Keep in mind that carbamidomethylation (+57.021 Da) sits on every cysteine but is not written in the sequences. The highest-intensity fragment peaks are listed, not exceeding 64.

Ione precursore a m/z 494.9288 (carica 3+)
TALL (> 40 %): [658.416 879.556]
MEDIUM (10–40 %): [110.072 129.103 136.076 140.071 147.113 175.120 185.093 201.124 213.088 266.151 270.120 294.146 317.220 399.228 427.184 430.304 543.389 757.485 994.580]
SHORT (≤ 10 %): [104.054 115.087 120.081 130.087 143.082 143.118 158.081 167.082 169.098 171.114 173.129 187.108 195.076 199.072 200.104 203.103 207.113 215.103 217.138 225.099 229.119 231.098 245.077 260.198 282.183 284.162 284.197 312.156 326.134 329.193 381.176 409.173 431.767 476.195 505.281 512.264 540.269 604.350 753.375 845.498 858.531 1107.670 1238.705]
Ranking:
1. EDMIDPAILRPGR: 99%
PTMs: none; Monoisotopic mass: 1481.7660 Da; Bond coverage: 6 of 12; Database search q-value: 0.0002
Fragment ions:
104.054  imm. M
175.120  y1
245.077  b2
282.183  internal PAI
329.193  y3
431.767  y8-NH3²⁺
879.556  y8
994.580  y9
1107.670  y10
1238.705  y11

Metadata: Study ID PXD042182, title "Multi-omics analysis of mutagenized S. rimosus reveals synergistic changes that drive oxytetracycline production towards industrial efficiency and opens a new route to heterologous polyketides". The sample analysed here came from Streptomyces rimosus subsp. rimosus. Experimental condition: material: cells. For digestion, trypsin was used. Spectra from Q Exactive HF. These are deconvoluted peaks, so an ion of higher charge, the precursor included, can appear at its 1+ m/z.